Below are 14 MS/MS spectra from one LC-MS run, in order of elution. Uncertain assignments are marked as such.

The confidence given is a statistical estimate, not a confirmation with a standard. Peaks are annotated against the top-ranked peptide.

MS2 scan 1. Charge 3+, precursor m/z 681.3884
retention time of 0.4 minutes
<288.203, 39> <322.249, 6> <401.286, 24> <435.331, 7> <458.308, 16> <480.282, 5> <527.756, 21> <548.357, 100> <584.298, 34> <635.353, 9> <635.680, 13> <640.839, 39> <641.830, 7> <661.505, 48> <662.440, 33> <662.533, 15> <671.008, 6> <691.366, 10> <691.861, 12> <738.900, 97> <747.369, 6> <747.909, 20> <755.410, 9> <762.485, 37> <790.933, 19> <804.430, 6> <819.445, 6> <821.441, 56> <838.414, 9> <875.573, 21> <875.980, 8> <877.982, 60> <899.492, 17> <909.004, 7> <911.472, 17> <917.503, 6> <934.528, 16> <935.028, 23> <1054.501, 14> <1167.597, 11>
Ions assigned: 288.203 is y2, 401.286 is y3, 548.357 is y4, 762.485 is y6, 875.573 is y7, 899.492 is y16-H2O^2+, 1054.501 is b10, 1167.597 is b11
Leading candidate: LLGEEEPTNALLTLFLIR
ID confidence: 0.90
Alternative assignments: none
PTMs: none; Elemental formula: C94H156N22O28; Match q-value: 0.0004

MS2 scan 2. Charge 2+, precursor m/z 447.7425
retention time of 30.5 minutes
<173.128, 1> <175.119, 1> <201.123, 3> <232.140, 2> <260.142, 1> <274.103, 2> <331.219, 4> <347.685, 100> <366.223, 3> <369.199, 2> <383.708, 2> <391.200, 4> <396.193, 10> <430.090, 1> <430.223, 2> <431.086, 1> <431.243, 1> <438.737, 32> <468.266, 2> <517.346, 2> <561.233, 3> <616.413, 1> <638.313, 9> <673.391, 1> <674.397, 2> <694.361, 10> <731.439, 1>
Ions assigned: 173.128 is a2, 175.119 is y1, 201.123 is b2, 232.140 is y2, 347.685 is y6^2+, 369.199 is y3, 391.200 is y7^2+, 438.737 is precursor-H2O^2+, 468.266 is y4, 694.361 is y6
Leading candidate: LSPEVHGR
ID confidence: 0.99
Alternative assignments: none
PTMs: none; Elemental formula: C38H63N13O12; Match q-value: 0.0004

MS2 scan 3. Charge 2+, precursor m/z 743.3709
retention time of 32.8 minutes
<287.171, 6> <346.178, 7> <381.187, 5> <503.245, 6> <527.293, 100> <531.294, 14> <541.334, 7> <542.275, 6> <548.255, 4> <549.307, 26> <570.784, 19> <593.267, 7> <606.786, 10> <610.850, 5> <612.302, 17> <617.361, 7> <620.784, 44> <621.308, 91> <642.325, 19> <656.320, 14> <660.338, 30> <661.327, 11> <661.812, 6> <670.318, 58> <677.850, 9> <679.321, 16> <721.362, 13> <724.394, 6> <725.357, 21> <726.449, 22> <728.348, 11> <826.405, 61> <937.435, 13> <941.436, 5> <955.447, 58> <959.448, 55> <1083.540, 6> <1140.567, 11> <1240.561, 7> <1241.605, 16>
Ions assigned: 287.171 is internal-TGK, 346.178 is b3, 381.187 is internal-SGHV, 527.293 is y5, 531.294 is b5, 542.275 is y10^2+, 570.784 is y11^2+, 593.267 is internal-PDSGHV, 612.302 is y12-H2O^2+, 620.784 is b12^2+, 621.308 is y12^2+, 642.325 is y6, 660.338 is b6, 670.318 is b13^2+, 677.850 is y13^2+, 721.362 is y7-H2O, 826.405 is y8, 937.435 is y9-H2O, 941.436 is b9-H2O, 955.447 is y9, 959.448 is b9, 1083.540 is y10, 1140.567 is y11, 1240.561 is b12, 1241.605 is y12
Leading candidate: MITGKESPDSGHVK
ID confidence: 0.99
Alternative assignments: none
PTMs: none; Elemental formula: C62H104N18O22S; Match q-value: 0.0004

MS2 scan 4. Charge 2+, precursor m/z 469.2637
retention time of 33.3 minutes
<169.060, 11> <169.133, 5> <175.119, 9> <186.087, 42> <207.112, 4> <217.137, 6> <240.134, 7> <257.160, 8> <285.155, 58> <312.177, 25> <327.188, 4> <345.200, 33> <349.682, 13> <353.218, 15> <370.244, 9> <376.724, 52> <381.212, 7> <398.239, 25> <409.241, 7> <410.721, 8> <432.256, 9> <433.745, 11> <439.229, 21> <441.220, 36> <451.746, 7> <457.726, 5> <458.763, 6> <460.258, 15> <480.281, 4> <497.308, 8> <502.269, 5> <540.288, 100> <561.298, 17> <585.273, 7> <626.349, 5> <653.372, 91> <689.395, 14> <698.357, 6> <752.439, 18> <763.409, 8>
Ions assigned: 169.060 is b2-NH3, 175.119 is y1, 186.087 is b2, 257.160 is a3, 285.155 is b3, 312.177 is y2, 327.188 is y5^2+, 370.244 is a4, 376.724 is y6^2+, 381.212 is b4-NH3, 398.239 is b4, 433.745 is y7^2+, 441.220 is y3, 460.258 is precursor-H2O^2+, 480.281 is b5-NH3, 497.308 is b5, 540.288 is y4, 626.349 is b6, 653.372 is y5, 752.439 is y6, 763.409 is b7
Leading candidate: ANVIVEHR
ID confidence: 0.99
Alternative assignments: none
PTMs: none; Elemental formula: C40H68N14O12; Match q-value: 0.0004

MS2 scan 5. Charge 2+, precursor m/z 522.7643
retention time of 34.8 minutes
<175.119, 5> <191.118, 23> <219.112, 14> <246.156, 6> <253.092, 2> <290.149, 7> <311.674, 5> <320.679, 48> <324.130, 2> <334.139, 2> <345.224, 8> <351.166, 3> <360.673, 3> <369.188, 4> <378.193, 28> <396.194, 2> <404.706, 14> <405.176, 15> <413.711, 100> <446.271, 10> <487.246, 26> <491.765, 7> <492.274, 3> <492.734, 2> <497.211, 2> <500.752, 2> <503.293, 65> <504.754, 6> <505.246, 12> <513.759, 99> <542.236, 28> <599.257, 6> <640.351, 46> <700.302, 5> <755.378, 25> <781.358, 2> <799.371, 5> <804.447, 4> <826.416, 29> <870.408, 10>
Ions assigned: 175.119 is y1, 191.118 is a2, 219.112 is b2, 246.156 is y2, 253.092 is internal-DH, 290.149 is b3, 311.674 is y6-H2O^2+, 320.679 is y6^2+, 324.130 is internal-ADH, 334.139 is internal-FAD, 345.224 is y3, 369.188 is y7-H2O^2+, 378.193 is y7^2+, 404.706 is y8-H2O^2+, 405.176 is b4, 413.711 is y8^2+, 446.271 is y4, 487.246 is y9^2+, 503.293 is y5, 513.759 is precursor-H2O^2+, 542.236 is b5, 599.257 is b6, 640.351 is y6, 700.302 is b7, 755.378 is y7, 781.358 is b8-H2O, 799.371 is b8, 826.416 is y8, 870.408 is b9
Leading candidate: AFADHGTVAR
ID confidence: 0.99
Alternative assignments: none
PTMs: none; Elemental formula: C45H69N15O14; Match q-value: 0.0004

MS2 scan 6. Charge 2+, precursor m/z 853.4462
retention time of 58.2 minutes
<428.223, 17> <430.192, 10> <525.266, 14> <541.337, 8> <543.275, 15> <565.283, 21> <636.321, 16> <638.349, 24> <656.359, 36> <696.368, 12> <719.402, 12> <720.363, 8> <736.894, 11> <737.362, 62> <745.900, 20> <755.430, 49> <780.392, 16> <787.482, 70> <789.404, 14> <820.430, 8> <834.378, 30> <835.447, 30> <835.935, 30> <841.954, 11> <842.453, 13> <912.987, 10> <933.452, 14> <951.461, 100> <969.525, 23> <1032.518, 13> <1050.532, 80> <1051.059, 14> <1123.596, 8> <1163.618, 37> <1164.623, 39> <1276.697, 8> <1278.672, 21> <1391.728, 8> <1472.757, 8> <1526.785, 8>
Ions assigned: 428.223 is y4, 430.192 is b4, 525.266 is b5-H2O, 543.275 is b5, 565.283 is y5, 636.321 is y6, 638.349 is b6-H2O, 656.359 is b6, 696.368 is y13^2+, 736.894 is y14-H2O^2+, 737.362 is y7, 745.900 is y14^2+, 755.430 is b7, 780.392 is b15^2+, 834.378 is y8-H2O, 933.452 is y9-H2O, 951.461 is y9, 969.525 is b9, 1032.518 is y10-H2O, 1050.532 is y10, 1123.596 is b11-H2O, 1163.618 is y11, 1164.623 is y11 isotope, 1276.697 is y12, 1278.672 is b12, 1391.728 is y13, 1472.757 is b14
Leading candidate: SQVDLLVVDTAHGHSK
ID confidence: 0.99
Alternative assignments: none
PTMs: none; Elemental formula: C73H120N22O25; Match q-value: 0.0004

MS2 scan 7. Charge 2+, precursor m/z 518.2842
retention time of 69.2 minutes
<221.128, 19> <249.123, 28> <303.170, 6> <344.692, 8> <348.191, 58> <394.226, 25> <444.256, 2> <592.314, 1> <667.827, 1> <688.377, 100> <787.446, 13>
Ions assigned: 221.128 is a2, 249.123 is b2, 344.692 is y6^2+, 348.191 is b3, 394.226 is y7^2+, 444.256 is y4, 592.314 is b5, 688.377 is y6, 787.446 is y7
Leading candidate: TFVPFPTAR
ID confidence: 0.90
Alternative assignments: none
PTMs: none; Elemental formula: C50H74N12O12; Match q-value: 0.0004

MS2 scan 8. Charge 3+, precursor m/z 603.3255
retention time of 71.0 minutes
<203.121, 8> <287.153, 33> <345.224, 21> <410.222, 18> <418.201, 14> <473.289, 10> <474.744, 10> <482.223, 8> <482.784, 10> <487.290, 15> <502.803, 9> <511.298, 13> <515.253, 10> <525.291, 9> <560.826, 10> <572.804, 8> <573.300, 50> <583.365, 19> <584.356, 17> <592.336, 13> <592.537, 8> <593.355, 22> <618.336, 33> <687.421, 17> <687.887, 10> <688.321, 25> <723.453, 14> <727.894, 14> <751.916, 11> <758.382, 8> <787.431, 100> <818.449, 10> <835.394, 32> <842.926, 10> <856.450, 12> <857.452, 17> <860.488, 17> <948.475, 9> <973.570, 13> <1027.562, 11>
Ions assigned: 287.153 is y5^2+, 418.201 is y7^2+, 474.744 is y8^2+, 487.290 is b9^2+, 560.826 is b10^2+, 572.804 is y10^2+, 573.300 is y5, 618.336 is b11^2+, 688.321 is y6, 835.394 is y7, 860.488 is b8, 948.475 is y8, 973.570 is b9
Leading candidate: IKTGTYPVIFDPETAR
ID confidence: 0.90
Alternative assignments: none
PTMs: none; Elemental formula: C83H130N20O25; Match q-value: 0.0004

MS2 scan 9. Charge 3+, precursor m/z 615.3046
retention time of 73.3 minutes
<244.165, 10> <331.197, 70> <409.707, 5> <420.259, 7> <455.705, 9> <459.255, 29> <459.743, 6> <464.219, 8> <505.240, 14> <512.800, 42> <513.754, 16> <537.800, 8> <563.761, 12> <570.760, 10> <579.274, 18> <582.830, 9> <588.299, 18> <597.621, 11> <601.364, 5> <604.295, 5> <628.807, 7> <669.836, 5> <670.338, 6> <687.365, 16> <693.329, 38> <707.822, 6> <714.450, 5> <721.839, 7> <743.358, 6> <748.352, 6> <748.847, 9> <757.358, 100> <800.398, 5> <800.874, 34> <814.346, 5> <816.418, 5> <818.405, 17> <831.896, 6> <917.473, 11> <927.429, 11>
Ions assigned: 244.165 is y2, 331.197 is y3, 409.707 is y8^2+, 455.705 is b9-NH3^2+, 459.255 is y5, 464.219 is b9^2+, 505.240 is b10-NH3^2+, 513.754 is b10^2+, 570.760 is b11-NH3^2+, 579.274 is b11^2+, 588.299 is y6, 628.807 is b12^2+, 670.338 is y7-NH3, 687.365 is y7, 693.329 is b13^2+, 721.839 is b14^2+, 748.352 is b15-H2O^2+, 748.847 is b15-NH3^2+, 757.358 is b15^2+, 800.398 is y8-H2O, 800.874 is b16^2+, 814.346 is b8, 818.405 is y8, 917.473 is y9, 927.429 is b9
Leading candidate: GHGLGNDYIVMVEGASPK
ID confidence: 0.99
Alternative assignments: none
PTMs: none; Elemental formula: C80H126N22O26S; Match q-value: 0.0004

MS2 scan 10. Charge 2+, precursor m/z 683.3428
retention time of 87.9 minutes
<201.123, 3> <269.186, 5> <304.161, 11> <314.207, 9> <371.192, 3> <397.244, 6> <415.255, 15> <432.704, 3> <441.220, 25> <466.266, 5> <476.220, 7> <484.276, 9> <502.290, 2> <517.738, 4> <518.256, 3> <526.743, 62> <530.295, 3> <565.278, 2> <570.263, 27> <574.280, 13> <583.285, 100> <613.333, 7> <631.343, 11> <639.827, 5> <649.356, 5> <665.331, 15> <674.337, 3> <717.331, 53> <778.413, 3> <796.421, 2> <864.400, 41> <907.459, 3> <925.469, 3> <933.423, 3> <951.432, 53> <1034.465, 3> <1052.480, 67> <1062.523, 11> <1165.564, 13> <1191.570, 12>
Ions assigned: 201.123 is b2, 304.161 is y2, 314.207 is b3, 397.244 is b4-H2O, 415.255 is b4, 432.704 is y6^2+, 441.220 is y3, 476.220 is y7^2+, 484.276 is b5-H2O, 502.290 is b5, 517.738 is y8-H2O^2+, 526.743 is y8^2+, 570.263 is y4, 574.280 is y9-H2O^2+, 583.285 is y9^2+, 631.343 is b6-H2O, 639.827 is y10^2+, 649.356 is b6, 674.337 is precursor-H2O^2+, 717.331 is y5, 778.413 is b7-H2O, 796.421 is b7, 864.400 is y6, 907.459 is b8-H2O, 925.469 is b8, 933.423 is y7-H2O, 951.432 is y7, 1034.465 is y8-H2O, 1052.480 is y8, 1062.523 is b9, 1165.564 is y9, 1191.570 is b10
Leading candidate: SLITSFFEHER
ID confidence: 0.99
Alternative assignments: none
PTMs: none; Elemental formula: C62H92N16O19; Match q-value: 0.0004

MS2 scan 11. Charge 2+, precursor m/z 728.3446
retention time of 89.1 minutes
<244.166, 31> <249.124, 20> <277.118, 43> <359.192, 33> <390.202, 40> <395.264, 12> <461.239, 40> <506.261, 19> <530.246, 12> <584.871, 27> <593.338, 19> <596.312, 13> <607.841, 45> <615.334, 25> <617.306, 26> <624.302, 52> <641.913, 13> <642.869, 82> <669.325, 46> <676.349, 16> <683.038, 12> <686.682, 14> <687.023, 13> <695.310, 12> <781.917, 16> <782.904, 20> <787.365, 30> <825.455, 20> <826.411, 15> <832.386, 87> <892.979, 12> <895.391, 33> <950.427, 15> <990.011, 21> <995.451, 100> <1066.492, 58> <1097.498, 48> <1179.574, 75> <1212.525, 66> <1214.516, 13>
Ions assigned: 244.166 is y2, 249.124 is a2, 277.118 is b2, 359.192 is y3, 390.202 is b3, 461.239 is b4, 506.261 is y4, 596.312 is a5, 624.302 is b5, 669.325 is y5, 787.365 is b6, 832.386 is y6, 950.427 is b7, 995.451 is y7, 1066.492 is y8, 1097.498 is b8, 1179.574 is y9, 1212.525 is b9
Leading candidate: FELAYYYFDPK
ID confidence: 0.99
Alternative assignments: none
PTMs: none; Elemental formula: C74H94N12O19; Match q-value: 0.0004

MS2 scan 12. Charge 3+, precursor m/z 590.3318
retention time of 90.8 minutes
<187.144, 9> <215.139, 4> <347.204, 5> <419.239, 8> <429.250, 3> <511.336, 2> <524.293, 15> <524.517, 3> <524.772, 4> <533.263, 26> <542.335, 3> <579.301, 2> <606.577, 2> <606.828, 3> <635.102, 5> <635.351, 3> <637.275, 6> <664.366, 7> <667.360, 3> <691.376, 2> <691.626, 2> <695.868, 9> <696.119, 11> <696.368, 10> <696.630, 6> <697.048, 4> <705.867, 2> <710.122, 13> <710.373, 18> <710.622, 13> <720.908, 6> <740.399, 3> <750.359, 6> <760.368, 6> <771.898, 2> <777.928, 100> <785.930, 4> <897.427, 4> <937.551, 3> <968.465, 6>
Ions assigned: 187.144 is a2, 215.139 is b2, 635.351 is y5-NH3, 664.366 is y12^2+, 720.908 is y13^2+, 777.928 is y14^2+
Leading candidate: TINLTVAAAYVDKYVK
ID confidence: 0.60
Alternative assignments: none

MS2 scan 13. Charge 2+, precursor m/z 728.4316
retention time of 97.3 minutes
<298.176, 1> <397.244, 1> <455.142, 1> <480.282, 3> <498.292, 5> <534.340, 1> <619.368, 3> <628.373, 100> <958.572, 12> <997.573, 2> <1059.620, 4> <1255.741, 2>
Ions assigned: 298.176 is b3, 397.244 is b4, 480.282 is b5-H2O, 498.292 is b5, 534.340 is y4, 619.368 is y11-H2O^2+, 628.373 is y11^2+, 958.572 is y8, 1059.620 is y9, 1255.741 is y11
Leading candidate: SLPVTPDLVVIFR
ID confidence: 0.90
Alternative assignments: none
PTMs: none; Elemental formula: C69H114N16O18; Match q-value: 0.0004

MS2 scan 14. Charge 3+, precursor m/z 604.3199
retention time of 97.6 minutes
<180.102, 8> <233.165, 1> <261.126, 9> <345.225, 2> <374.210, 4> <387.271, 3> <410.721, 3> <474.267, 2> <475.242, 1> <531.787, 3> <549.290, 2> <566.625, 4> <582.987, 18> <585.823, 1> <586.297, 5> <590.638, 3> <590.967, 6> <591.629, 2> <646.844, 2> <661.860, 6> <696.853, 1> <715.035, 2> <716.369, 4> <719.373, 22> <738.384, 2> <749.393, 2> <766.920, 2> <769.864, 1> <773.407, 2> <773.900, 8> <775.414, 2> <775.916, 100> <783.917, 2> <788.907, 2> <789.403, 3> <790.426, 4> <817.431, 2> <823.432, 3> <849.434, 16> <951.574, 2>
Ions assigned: 261.126 is b2, 345.225 is y3, 374.210 is b3, 410.721 is y7^2+, 474.267 is y4, 475.242 is y8^2+, 531.787 is y9^2+, 566.625 is y14^3+, 582.987 is precursor-CH4SO^3+, 661.860 is y11^2+, 719.373 is y12^2+, 749.393 is b6, 775.916 is y13^2+, 817.431 is y14-CH4SO^2+, 849.434 is y14^2+
Leading candidate: IM(+15.99)IDLFLESMKEGLR
ID confidence: 0.99
Alternative assignments: none
PTMs: oxidation on M2; Elemental formula: C80H135N19O24S2; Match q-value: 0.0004

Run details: Sample conditions: organism: acid mine drainage microbial community; material: biofilm; time: time point 0; setting: laboratory bioreactor, 40 °C, aerobic. For digestion, trypsin was used. Fragment spectra were generated by CID and measured on LTQ Orbitrap Velos.